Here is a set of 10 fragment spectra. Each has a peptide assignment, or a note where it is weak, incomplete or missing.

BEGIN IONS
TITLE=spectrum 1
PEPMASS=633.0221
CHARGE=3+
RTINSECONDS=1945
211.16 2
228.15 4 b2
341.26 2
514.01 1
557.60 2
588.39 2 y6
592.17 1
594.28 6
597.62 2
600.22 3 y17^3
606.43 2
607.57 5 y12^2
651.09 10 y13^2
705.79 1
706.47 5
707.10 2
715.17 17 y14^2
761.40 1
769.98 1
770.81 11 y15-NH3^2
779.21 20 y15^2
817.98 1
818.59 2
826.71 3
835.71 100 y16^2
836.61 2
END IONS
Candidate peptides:
1) VQLQQSGAELVRPGTSVK [90%]
Mods: none | Theoretical neutral mass: 1896.0429 Da | Mass error: +0.8 ppm | Share of listed intensity explained: 83% | Bonds covered: 7 of 17 | Order not shown by the fragments: G7-R12, P13-K18

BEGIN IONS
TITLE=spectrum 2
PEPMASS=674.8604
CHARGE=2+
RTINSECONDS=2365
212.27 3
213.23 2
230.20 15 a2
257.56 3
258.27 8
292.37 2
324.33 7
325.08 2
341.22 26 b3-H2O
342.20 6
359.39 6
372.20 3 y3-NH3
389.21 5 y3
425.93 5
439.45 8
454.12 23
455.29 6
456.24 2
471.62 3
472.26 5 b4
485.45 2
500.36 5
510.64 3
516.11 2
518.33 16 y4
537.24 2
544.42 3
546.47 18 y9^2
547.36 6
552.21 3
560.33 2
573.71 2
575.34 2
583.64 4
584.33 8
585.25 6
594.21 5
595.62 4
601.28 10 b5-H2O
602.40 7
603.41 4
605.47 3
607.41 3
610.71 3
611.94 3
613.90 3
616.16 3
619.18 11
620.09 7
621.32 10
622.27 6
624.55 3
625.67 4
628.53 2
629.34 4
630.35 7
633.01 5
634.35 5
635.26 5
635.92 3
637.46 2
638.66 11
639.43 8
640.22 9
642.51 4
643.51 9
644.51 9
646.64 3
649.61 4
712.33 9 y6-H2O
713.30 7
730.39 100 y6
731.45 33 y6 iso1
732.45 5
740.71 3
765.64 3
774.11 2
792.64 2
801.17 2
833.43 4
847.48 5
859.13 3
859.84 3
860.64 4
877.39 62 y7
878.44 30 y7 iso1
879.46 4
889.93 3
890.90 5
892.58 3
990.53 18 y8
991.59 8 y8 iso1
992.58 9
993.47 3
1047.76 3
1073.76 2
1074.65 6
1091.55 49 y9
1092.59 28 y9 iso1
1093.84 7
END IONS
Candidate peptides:
1) [+57.0215]-SITLFPDENKK [75%]

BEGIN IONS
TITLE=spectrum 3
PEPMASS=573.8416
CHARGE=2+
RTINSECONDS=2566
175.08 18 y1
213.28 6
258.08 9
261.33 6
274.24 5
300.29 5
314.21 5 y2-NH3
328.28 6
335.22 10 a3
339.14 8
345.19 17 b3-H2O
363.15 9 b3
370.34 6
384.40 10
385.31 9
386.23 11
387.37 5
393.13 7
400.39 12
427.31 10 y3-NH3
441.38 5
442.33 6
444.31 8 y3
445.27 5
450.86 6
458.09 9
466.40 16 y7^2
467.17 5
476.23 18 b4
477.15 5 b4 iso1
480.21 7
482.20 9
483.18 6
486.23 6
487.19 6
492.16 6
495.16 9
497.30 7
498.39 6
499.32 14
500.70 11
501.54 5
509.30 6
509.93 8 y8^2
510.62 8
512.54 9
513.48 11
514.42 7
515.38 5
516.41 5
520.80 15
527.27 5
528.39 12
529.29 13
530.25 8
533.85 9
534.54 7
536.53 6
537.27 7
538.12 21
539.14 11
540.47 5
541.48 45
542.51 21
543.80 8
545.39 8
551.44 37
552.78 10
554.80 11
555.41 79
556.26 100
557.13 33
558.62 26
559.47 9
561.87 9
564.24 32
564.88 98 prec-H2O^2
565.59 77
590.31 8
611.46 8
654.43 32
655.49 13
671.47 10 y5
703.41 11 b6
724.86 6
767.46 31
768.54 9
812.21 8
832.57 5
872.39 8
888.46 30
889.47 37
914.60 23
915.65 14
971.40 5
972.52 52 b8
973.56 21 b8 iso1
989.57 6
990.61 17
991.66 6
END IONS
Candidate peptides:
1) [+57.0215]-ASFLLNLRR [65%]

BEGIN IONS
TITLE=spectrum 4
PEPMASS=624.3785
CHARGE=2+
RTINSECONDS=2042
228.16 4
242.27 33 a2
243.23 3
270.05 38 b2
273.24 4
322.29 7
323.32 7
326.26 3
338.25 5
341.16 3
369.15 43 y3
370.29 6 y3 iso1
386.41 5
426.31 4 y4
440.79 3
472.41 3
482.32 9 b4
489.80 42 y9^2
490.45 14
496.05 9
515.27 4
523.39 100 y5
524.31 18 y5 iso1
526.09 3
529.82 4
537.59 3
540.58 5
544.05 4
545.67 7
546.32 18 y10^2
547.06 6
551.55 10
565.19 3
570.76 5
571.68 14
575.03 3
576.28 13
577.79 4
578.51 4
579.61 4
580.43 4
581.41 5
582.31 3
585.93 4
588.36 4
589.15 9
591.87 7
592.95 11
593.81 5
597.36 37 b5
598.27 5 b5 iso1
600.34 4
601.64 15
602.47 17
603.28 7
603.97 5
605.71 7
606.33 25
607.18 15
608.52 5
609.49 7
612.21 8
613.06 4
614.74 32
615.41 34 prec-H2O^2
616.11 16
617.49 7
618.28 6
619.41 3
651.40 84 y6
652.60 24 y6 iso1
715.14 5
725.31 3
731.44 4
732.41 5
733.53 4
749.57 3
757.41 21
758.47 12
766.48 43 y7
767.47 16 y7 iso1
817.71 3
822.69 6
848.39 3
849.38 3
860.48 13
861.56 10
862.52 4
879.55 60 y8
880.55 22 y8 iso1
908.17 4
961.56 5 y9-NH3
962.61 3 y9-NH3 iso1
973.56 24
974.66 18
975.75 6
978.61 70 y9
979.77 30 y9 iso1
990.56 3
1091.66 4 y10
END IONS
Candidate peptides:
1) [+57.0215]-VLVLDKPGPPR [75%]

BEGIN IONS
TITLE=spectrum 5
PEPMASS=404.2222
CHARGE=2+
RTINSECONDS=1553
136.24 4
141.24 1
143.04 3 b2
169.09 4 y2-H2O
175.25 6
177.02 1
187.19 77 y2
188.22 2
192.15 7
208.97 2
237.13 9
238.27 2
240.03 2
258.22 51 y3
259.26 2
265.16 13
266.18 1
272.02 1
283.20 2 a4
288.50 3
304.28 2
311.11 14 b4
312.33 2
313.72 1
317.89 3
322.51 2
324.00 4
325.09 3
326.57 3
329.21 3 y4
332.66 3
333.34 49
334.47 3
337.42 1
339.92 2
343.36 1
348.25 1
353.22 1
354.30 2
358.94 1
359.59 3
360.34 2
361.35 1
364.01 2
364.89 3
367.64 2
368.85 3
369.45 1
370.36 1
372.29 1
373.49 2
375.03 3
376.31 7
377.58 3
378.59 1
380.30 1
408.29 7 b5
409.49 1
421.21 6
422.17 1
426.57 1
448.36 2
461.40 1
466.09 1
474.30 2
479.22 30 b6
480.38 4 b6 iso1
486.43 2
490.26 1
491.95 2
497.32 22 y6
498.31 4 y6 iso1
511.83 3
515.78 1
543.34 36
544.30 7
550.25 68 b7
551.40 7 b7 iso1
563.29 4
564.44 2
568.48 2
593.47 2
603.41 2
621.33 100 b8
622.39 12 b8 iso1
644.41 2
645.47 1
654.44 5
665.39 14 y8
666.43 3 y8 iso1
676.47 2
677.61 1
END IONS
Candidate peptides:
1) AAPAPAAAPA [99%]
Mods: none | Theoretical neutral mass: 806.4287 Da | Mass error: +1.5 ppm | Share of listed intensity explained: 61% | Bonds covered: 6 of 9 | Order not shown by the fragments: P3-A4, P9-A10

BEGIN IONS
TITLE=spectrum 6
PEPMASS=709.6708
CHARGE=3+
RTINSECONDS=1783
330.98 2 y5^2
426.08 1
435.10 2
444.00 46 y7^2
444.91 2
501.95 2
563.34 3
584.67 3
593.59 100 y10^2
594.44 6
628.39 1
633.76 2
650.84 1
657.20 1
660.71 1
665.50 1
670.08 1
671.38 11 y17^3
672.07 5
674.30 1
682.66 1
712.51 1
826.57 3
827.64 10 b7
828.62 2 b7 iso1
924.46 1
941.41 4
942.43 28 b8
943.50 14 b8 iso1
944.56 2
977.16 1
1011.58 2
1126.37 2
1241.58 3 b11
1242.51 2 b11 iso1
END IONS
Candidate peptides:
1) DLPN[+0.9840]RTEDPSDPERTVER [75%]

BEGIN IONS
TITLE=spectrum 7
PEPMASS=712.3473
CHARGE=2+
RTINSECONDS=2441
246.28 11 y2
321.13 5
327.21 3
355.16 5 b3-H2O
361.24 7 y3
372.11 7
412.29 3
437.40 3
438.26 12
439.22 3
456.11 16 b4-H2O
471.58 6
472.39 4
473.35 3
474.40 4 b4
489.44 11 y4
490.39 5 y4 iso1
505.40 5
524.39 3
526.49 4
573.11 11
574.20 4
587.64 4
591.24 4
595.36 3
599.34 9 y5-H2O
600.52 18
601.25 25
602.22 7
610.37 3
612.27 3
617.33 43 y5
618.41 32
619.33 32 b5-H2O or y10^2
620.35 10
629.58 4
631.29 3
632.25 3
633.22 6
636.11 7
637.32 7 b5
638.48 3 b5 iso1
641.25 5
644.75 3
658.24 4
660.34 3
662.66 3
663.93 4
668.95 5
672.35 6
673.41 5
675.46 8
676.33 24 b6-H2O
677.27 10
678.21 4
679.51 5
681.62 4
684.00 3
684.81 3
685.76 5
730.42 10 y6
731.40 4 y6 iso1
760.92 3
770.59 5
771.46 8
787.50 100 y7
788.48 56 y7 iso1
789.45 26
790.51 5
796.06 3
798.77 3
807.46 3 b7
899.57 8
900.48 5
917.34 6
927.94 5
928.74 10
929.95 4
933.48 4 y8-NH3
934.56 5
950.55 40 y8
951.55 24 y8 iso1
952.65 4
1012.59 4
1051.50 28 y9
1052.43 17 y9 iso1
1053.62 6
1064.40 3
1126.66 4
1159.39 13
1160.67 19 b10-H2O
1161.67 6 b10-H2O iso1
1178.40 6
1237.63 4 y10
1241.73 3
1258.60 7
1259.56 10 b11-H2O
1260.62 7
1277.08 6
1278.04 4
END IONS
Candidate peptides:
1) Q[+0.9840]GWTYGIQQDVK [95%]
Mods: deamidation on Q1 | Theoretical neutral mass: 1422.6779 Da | Mass error: +1.5 ppm | Share of listed intensity explained: 53% | Bonds covered: 9 of 11 | Protein: Ryanodine receptor 2 (Ryr2, E9Q401) | Species: Mus musculus | Order not shown by the fragments: Q1-G2, V11-K12

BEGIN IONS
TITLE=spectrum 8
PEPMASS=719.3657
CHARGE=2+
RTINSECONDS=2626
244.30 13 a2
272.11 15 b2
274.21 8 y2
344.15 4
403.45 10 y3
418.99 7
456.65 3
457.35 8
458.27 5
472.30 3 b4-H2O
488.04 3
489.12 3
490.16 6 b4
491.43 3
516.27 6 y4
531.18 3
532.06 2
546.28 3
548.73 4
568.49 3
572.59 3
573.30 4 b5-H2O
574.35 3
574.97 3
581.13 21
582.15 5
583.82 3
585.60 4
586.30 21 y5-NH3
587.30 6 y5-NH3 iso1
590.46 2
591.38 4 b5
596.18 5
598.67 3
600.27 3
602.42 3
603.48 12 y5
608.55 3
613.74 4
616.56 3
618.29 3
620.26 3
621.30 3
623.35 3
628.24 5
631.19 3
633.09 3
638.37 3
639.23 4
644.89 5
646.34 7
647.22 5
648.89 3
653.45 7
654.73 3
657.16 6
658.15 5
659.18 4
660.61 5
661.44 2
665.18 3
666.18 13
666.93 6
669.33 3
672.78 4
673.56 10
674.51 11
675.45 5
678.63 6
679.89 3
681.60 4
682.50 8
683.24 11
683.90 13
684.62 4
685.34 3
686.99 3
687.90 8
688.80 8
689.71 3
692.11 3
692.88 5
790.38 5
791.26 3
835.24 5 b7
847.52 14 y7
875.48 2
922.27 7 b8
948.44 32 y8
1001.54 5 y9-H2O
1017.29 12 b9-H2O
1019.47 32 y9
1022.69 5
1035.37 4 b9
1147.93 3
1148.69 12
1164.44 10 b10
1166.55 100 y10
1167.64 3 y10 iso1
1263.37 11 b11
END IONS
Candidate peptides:
1) [+57.0215]-TLFATEDSLEVR [60%]

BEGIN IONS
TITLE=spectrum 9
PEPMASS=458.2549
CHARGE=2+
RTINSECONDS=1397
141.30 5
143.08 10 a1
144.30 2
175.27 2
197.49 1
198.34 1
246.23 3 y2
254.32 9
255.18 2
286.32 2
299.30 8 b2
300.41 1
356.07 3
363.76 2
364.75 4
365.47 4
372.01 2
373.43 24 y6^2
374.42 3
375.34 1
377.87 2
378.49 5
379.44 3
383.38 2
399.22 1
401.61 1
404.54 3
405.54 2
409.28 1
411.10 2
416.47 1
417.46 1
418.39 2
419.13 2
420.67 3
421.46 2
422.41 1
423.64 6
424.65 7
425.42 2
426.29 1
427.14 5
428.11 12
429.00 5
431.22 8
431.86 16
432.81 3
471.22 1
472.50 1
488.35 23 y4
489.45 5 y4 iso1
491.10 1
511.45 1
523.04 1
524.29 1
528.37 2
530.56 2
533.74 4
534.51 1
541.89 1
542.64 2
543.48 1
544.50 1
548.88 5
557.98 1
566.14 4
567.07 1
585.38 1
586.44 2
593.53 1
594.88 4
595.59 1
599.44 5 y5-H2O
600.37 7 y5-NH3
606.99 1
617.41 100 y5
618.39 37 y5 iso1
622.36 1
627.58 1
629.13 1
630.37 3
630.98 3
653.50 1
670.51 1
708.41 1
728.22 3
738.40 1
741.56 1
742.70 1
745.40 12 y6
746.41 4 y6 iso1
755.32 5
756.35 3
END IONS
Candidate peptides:
1) [+57.0215]-LKENQAR [75%]

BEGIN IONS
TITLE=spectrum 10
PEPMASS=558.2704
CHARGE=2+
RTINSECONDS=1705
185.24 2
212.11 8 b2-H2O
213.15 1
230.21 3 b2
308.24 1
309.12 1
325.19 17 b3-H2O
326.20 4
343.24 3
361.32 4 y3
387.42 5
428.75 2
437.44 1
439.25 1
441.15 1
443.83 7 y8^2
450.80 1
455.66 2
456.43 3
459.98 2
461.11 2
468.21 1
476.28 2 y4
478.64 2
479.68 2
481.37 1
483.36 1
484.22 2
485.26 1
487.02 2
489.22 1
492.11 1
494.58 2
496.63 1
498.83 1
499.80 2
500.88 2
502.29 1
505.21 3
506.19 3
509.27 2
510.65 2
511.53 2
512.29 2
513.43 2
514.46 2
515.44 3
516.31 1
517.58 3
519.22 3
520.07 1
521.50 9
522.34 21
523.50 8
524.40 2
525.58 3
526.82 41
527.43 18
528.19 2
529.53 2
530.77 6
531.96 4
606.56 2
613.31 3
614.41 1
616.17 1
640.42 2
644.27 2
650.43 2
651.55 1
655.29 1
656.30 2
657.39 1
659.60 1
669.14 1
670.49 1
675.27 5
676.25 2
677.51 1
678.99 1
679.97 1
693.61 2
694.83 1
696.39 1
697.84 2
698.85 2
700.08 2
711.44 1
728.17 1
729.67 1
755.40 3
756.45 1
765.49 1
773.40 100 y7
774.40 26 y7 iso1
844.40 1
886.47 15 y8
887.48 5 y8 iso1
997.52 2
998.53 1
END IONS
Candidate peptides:
1) [+57.0215]-ATLPEADGER [65%]

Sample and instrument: Sample species: Mus musculus. Recorded for this sample: material: heart ventricle lysate; treatment: anti-RyR2 antibody. The peptides come from proteins digested with trypsin. MS/MS on LTQ Orbitrap Discovery, fragmentation by CID. Fragments were measured at unit resolution, so match them within 0.5 m/z.